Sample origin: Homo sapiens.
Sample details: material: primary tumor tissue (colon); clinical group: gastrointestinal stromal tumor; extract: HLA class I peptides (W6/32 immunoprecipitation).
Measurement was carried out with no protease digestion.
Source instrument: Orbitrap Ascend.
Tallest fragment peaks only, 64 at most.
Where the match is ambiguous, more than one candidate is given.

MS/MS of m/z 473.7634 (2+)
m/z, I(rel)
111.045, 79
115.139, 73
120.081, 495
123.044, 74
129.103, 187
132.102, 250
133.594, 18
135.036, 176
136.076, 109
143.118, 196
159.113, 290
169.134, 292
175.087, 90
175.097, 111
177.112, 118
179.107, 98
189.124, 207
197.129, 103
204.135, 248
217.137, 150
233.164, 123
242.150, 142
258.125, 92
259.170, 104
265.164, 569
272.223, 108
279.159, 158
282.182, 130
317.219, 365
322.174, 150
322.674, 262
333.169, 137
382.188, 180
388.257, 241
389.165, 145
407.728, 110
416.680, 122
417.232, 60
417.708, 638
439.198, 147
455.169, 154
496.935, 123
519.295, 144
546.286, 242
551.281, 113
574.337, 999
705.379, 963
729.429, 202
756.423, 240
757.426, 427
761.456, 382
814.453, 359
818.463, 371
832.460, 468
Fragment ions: 129.103 -> y1-18, 204.135 -> y2, 242.150 -> b3, 279.159 -> y5-17(2+), 317.219 -> y3, 388.257 -> y4, 389.165 -> MWA internal, 574.337 -> y5, 705.379 -> y6, 818.463 -> y7
Suggested sequence: GALMWALGK
Probability: 0.99
PTMs: none | Elemental formula: C44H71N11O10S | Theoretical neutral mass: 945.5106 Da | Error: +1.7 ppm | Share of listed intensity explained: 30% | Backbone bonds with an ion: 6 of 8 | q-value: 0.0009 | Organism: Homo sapiens | Measured neutral mass: 945.512 Da | Residues the ladder does not order: G1-A2, G8-K9